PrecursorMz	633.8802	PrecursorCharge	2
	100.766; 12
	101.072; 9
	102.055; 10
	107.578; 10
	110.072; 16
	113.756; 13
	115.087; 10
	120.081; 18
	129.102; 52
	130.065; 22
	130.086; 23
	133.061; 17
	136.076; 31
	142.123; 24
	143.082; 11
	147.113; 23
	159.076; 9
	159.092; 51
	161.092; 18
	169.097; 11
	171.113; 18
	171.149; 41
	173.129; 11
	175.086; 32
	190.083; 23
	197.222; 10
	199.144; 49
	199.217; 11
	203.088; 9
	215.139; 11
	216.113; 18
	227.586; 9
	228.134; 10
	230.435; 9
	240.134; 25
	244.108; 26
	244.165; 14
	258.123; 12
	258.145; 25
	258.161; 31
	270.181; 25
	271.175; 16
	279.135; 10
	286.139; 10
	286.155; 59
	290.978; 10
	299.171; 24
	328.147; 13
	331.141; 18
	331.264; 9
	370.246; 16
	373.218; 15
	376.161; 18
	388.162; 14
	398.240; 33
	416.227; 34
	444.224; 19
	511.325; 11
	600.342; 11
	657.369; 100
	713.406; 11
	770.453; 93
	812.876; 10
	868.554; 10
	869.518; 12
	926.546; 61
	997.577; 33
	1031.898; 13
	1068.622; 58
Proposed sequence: VVAAGVLGGVAPTR, 0.99
Precursor mass error: +0.2 ppm; Share of listed intensity explained: 38%; Cleavages seen: 8 of 13; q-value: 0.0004; Source protein: Conserved protein (Rv1191, O05293); Order not fixed by the main ion series: G9-A11, P12-R14
Peak identities: 171.15: a2; 199.14: b2; 228.13: internal-AGV; 270.18: b3; 299.17: internal-VAAG; 370.25: a5; 373.22: y3; 398.24: b5; 600.34: y6; 657.37: y7; 770.45: y8; 869.52: y9; 926.55: y10; 997.58: y11; 1068.62: y12

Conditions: Organisms in this study: Homo sapiens and Mycobacterium tuberculosis H37Rv. Recorded for this sample: material: exhaled breath condensate; extract: total protein, trypsin digest. Protease used: trypsin. Instrument: Q Exactive HF-X.